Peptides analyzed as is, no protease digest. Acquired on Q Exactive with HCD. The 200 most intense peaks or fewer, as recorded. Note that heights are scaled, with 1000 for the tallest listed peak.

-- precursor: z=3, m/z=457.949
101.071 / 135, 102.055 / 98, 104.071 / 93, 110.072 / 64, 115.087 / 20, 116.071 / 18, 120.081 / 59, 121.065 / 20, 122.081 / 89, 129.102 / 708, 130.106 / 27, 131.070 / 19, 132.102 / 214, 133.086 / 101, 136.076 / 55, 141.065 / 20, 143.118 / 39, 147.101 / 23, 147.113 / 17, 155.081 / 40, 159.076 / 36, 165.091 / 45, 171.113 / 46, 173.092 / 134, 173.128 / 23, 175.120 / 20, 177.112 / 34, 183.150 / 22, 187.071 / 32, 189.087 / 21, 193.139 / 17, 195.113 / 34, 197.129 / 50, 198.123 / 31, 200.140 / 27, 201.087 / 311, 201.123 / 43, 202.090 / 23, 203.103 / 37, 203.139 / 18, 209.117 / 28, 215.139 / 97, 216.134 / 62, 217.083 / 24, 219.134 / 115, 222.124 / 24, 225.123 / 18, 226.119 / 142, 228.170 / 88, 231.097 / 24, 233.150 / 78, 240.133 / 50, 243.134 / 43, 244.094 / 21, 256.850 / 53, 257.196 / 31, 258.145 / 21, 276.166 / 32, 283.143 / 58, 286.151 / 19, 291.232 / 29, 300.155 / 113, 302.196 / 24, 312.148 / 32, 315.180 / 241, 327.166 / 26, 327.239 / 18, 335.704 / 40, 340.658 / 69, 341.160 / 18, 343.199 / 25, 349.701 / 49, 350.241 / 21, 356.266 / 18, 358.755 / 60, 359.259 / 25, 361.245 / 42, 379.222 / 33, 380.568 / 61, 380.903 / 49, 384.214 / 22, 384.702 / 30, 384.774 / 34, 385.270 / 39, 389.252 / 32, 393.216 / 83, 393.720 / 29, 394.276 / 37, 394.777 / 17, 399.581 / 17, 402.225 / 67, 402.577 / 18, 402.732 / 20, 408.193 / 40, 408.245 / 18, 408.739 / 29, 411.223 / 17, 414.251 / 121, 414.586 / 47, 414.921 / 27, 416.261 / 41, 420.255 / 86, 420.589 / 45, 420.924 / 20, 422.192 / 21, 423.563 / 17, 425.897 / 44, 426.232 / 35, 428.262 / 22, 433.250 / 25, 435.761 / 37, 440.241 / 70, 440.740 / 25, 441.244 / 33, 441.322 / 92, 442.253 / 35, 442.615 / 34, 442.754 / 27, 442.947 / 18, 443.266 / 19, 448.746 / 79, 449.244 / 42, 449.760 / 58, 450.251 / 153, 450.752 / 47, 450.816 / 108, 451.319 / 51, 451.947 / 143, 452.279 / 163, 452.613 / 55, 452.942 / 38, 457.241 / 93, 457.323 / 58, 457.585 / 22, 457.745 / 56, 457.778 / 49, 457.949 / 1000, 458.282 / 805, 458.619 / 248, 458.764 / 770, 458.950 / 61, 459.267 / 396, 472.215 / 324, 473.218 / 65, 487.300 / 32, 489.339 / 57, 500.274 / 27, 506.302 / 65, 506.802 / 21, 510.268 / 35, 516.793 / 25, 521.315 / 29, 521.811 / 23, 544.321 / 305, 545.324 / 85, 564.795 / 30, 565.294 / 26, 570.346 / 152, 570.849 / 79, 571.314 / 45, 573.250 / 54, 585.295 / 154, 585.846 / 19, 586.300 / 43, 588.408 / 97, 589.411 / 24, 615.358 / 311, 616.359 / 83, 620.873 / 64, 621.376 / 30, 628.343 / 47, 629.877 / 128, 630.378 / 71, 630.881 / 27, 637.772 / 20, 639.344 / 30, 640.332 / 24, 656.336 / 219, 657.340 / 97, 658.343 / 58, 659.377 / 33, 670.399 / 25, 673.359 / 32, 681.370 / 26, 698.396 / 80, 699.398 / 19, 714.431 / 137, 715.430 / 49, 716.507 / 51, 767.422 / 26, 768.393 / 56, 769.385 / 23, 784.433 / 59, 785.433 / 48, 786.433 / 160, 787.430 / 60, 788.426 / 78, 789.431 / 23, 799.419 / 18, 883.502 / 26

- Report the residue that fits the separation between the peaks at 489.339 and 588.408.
  For a gap of 99.069, the match is valine (V), with residue mass 99.068.

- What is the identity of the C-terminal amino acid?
  Leucine or isoleucine [L/I].

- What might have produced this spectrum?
  READLAKVKKTL
Confidence: almost certain
Close rivals: none in contention

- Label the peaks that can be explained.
  102.055 [Imm-E] | 132.102 [y1] | 215.139 [y2-H2O] | 233.150 [y2] | 286.151 [b2] | 300.155 [internal-ADL] | 350.241 [y6-NH3++] | 356.266 [internal-KVK] | 358.755 [y6++] | 359.259 [y6++ 13C] | 361.245 [y3] | 385.270 [y7-H2O++] | 394.276 [y7++] | 394.777 [y7++ 13C] | 433.250 [b8-H2O++] | 442.253 [b8++] | 442.754 [b8++ 13C] | 450.816 [y8++] | 451.319 [y8++ 13C] | 451.947 [precursor-H2O+++] | 452.279 [precursor-NH3+++] | 452.613 [precursor-NH3+++ 13C] | 457.949 [precursor+++] | 458.282 [precursor+++ 13C] | 458.619 [precursor+++ 13C2] | 458.950 [precursor+++ 13C3] | 472.215 [b4] | 473.218 [b4 13C] | 489.339 [y4] | 506.302 [b9++] | 506.802 [b9++ 13C] | 570.346 [b10++] | 570.849 [b10++ 13C] | 585.295 [b5] | 586.300 [b5 13C] | 588.408 [y5] | 589.411 [y5 13C] | 620.873 [b11++] | 621.376 [b11++ 13C] | 628.343 [a6] | 656.336 [b6] | 657.340 [b6 13C] | 658.343 [b6 13C2] | 716.507 [y6] | 784.433 [b7] | 785.433 [b7 13C] | 883.502 [b8]